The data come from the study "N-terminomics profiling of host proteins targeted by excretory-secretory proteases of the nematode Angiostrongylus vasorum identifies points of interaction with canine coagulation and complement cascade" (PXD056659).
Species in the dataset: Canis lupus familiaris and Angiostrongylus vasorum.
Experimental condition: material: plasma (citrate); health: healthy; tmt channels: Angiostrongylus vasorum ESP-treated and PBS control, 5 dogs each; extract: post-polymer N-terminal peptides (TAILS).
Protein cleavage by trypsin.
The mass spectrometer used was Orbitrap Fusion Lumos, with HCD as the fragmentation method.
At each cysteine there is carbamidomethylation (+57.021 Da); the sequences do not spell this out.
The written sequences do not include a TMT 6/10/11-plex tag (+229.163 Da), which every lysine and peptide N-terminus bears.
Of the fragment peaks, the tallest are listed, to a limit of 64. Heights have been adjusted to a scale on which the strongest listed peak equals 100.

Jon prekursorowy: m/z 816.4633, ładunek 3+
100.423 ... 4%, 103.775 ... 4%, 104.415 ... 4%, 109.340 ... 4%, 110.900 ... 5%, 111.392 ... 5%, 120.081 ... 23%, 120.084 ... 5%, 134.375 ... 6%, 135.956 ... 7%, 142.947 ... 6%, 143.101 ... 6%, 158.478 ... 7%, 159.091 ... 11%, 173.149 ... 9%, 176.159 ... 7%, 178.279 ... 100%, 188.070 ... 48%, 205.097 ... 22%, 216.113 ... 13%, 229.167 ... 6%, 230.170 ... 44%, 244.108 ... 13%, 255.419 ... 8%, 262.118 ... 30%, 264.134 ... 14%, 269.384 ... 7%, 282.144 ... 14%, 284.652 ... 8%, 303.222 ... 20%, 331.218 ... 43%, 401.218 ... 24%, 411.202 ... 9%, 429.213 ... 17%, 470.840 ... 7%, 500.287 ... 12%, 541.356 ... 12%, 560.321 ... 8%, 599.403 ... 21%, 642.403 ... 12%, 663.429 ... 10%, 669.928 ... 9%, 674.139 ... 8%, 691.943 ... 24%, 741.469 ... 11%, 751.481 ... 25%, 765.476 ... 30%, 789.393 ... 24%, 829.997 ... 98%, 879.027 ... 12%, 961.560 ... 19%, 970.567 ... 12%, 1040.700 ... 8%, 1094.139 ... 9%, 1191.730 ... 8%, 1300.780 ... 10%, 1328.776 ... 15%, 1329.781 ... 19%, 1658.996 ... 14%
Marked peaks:
120.081 → imm. F
159.091 → imm. W
205.097 → y1
230.170 → whole tag
244.108 → y2-H2O
262.118 → y2
264.134 → internal-PPS-H2O
282.144 → internal-PPS
303.222 → a1
331.218 → b1
429.213 → internal-PPSF
541.356 → b3
599.403 → b7++
642.403 → b4
663.429 → b8++
691.943 → b9++
741.469 → b5
765.476 → b10++
789.393 → y7
829.997 → b11++
961.560 → b14-H2O++
970.567 → b14++
1658.996 → b11
Peptide call: TPITVVKQGFEPPSFVGW - secure
Calculated mass: 2446.3666 Da; Mass error: +0.6 ppm; Backbone bonds with an ion: 12 of 17; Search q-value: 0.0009; Specificity: one end was not made by the enzyme; Order taken from the database: P2-I3, V6-K7, P12-S14, F15-V16